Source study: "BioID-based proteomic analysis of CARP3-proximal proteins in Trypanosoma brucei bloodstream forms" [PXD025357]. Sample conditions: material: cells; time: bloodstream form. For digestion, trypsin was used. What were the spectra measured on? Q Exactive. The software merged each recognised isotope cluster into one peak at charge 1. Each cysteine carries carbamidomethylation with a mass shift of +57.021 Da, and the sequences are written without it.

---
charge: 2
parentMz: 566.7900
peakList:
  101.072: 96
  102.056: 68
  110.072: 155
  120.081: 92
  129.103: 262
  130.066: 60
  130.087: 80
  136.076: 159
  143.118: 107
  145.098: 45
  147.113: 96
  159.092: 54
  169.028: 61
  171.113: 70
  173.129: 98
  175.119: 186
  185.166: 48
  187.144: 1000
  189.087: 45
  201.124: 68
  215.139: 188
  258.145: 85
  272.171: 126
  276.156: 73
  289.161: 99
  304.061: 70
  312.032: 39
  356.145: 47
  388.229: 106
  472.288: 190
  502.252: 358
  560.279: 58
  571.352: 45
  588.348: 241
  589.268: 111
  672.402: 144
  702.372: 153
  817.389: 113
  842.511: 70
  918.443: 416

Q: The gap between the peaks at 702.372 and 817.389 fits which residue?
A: A gap of 115.017 fits aspartate (D), residue mass 115.027.

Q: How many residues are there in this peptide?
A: 10 amino acid residues.

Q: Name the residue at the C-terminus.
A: K = lysine.

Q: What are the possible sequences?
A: TLTDLSPEEK
Match probability: 0.99

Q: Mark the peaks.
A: 187.144 -> a2; 918.443 -> y8; 502.252 -> y4; 129.103 -> y1-H2O; 215.139 -> b2; 702.372 -> y6; 817.389 -> y7; 173.129 -> internal LS-CO; 147.113 -> y1; 258.145 -> y2-H2O; 130.087 -> y1-NH3; 276.156 -> y2; 102.056 -> imm. E; 201.124 -> internal LS; 356.145 -> internal PEE

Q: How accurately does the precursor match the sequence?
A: Error in ppm: -0.4 (calculated m/z 566.7902).

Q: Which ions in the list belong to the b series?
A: b2.